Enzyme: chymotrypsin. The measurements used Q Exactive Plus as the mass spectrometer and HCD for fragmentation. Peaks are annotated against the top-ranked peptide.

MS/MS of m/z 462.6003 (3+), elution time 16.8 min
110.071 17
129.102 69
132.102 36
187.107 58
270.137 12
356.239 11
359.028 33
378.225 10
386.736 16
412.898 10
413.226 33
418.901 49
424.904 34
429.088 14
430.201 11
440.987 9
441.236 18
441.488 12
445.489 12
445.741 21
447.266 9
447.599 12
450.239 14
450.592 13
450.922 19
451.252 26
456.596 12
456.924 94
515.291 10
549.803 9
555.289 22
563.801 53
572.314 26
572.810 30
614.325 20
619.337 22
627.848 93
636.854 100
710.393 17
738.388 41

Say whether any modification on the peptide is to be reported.
Nope.

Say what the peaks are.
parent-NH3+++ = 456.924, b10++ = 627.848, b9++ = 563.801, y1 = 132.102, b9-NH3++ = 555.289, b10-NH3++ = 619.337, b5 = 614.325, b7-H2O++ = 441.236, y6++ = 386.736, b7++ = 450.239, parent-H2O+++ = 456.596, b3 = 356.239, y6-NH3++ = 378.225

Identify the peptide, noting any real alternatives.
RAKEEERLNKL, almost certain

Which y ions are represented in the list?
y1 and y6.